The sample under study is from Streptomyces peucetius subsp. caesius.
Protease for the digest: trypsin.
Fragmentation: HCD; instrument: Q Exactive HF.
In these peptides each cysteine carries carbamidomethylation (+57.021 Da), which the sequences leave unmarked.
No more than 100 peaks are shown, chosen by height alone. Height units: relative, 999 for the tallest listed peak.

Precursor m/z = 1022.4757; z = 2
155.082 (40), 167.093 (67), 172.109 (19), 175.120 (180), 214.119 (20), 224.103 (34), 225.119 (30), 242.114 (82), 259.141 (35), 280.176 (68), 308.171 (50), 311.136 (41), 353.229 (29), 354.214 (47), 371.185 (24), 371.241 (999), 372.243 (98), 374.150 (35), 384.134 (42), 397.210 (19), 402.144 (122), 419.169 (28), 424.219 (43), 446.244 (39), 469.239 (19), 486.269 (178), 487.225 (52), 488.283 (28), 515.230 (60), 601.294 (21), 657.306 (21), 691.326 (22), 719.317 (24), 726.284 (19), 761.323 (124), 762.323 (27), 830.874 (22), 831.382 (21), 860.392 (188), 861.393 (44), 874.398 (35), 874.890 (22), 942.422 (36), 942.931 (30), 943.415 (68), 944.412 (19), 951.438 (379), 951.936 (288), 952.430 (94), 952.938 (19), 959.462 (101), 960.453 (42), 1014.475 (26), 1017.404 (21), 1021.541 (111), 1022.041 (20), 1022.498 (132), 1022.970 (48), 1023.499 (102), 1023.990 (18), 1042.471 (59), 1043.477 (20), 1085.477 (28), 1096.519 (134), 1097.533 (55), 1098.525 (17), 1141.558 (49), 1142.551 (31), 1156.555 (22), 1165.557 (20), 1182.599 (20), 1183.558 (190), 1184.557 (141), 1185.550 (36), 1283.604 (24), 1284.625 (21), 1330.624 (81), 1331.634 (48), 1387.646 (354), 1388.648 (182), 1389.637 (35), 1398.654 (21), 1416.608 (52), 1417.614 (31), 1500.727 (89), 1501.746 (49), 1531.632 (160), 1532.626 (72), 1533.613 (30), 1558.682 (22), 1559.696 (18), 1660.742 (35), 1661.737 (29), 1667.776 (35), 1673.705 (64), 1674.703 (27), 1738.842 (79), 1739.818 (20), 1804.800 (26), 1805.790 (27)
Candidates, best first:
1. AAPGSCIGFSHVVCDDPVR [almost certain, 99%]
Modified residues: only the fixed ones
Formula: C86H134N26O28S2
Calculated mass: 2042.9302 Da
Precursor mass error: +3.2 ppm
Share of listed intensity explained: 69%
Bonds covered: 16 of 18
Measured neutral mass: 2042.937 Da
Peak assignments: 175.120 is y1, 371.241 is y3, 486.269 is y4, 601.294 is y5, 761.323 is y6, 860.392 is y7, 959.462 is y8, 1096.519 is y9, 1183.558 is y10, 1330.624 is y11, 1387.646 is y12, 1500.727 is y13, 1660.742 is y14, 830.874 is y14^2, 874.398 is y15^2, 1804.800 is y16, 951.438 is y17^2, 657.306 is b7, 1085.477 is b11, 1283.604 is b13, 1558.682 is b15, 1673.705 is b16, 353.229 is y3-H2O, 354.214 is y3-NH3, 469.239 is y4-NH3, 942.422 is y8-NH3, 1165.557 is y10-H2O, 155.082 is internal PG, 224.103 is internal PGS-H2O, 242.114 is internal PGS, 402.144 is internal PGSC, 515.230 is internal PGSCI, 372.243 is y3 iso1, 762.323 is y6 iso1, 831.382 is y14^2 iso1, 861.393 is y7 iso1, 951.936 is y17^2 iso1, 952.430 is y17^2 iso2, 952.938 is y17^2 iso3, 1184.557 is y10 iso1, 1185.550 is y10 iso2, 1331.634 is y11 iso1, 1388.648 is y12 iso1, 1559.696 is b15 iso1, 1661.737 is y14 iso1, 1674.703 is b16 iso1, 1805.790 is y16 iso1